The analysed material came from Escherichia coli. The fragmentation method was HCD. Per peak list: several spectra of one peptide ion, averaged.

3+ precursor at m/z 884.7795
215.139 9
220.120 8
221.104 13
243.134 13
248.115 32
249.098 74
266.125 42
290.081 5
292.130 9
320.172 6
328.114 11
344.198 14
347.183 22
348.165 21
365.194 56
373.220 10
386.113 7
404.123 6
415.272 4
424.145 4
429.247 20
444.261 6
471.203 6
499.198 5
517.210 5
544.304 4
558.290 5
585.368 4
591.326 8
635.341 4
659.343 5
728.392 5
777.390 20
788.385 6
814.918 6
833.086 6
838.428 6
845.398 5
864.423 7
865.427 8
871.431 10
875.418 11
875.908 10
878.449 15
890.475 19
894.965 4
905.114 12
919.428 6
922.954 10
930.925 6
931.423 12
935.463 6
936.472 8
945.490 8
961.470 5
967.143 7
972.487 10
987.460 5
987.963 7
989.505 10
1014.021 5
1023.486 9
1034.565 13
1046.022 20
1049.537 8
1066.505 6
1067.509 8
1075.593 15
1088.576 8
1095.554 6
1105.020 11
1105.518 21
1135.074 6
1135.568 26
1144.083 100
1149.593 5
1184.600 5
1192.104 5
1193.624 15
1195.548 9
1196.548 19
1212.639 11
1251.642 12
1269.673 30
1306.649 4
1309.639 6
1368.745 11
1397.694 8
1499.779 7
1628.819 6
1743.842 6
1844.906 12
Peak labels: 373.220 [y3 +PTR], 444.261 [y4 +A], 591.326 [y5 +F], 777.390 [y7 +GE], 890.475 [y8 +L], 266.125 [b2 +QH], 365.194 [b3 +V], 248.115 [b2-H2O], 249.098 [b2-NH3], 347.183 [b3-H2O], 348.165 [b3-NH3], 344.198 [int(PVF)], 659.343 [int(PVFVTD)]
Putative peptide: QHVPVFVTDEMVGHK(cm)LGEFAPTR (0.90)
Modified residues: carboxymethylation on K15
Explained intensity: 29%
Backbone bonds with an ion: 7 of 22
Order not shown by the fragments: Q1-H2, P4-K15, G17-E18, P21-R23